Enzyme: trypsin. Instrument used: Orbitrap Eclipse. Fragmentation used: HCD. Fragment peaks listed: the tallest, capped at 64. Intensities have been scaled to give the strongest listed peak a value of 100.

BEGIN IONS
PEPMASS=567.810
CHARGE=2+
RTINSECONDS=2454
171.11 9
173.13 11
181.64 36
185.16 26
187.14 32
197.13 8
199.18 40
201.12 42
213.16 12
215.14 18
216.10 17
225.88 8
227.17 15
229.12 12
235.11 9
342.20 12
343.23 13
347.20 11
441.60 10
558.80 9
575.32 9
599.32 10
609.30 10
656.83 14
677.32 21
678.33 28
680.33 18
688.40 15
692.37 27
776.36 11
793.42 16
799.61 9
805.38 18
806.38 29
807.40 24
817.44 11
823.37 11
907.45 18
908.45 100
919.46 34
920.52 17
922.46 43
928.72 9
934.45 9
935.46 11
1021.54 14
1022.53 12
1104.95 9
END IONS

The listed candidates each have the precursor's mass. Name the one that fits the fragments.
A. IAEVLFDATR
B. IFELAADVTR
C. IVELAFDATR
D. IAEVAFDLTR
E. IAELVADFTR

Candidate C: IVELAFDATR. b and y ions that find a matching peak: 3 for A, 1 for B, 8 for C, 1 for D and 2 for E.

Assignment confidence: very high
Peak assignments: y_3 +ATR 347.20, y_5 +FD 609.30, y_6 +A 680.33, y_7 +L 793.42, y_8 +E 922.46, y_9 +V 1021.54, b_2 +IV 213.16, b_3 +E 342.20, a_2 185.16, precursor-18^2+ 558.80